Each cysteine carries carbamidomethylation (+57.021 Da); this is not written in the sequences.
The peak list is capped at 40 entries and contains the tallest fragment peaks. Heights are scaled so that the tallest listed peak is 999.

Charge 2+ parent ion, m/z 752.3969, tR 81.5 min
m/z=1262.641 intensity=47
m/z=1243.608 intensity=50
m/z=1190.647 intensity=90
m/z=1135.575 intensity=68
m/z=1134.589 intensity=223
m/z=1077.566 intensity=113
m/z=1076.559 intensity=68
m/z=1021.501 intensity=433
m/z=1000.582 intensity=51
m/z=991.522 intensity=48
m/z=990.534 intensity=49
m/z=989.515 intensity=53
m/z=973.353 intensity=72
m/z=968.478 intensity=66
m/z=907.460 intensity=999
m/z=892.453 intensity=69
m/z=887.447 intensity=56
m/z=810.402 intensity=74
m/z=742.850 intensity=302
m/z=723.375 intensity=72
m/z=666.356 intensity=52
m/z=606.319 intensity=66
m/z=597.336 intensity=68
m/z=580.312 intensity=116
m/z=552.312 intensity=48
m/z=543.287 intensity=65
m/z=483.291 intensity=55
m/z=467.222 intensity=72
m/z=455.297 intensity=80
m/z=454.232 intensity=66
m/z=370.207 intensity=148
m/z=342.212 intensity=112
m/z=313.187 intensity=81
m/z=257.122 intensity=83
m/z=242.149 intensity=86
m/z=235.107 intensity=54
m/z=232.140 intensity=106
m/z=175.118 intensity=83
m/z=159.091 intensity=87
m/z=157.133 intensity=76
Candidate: LGAGALNPGSYASLGR
Probability: 99%
Modifications: none; Chemical formula: C65H106N20O21; Calculated monoisotopic mass: 1502.7841 Da; Error: -3.3 ppm; Intensity explained: 64%; Order not shown by the fragments: L1-A3, G4-A5, G9-S10, Y11-L14
Fragment assignments:
907.460,y(9)
1021.501,y(10)
1134.589,y(11)
370.207,b(5)
580.312,b(7)-NH3
342.212,a(5)
232.140,y(2)
242.149,b(3)
257.122,GAGA internal
175.118,y(1)
313.187,AGAL internal
455.297,a(6)
810.402,y(8)
597.336,b(7)
454.232,y(9) 2+
483.291,b(6)
235.107,YA internal
666.356,y(6)
1262.641,y(13)

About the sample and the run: organism=Cricetulus griseus. The sample: strain: CHO-K1 (monoclonal antibody producing); material: cells; medium: SFM-II; treatment: 37 °C (no shift). Digestion of the proteins employed trypsin. MS/MS on Orbitrap Eclipse, fragmentation by HCD.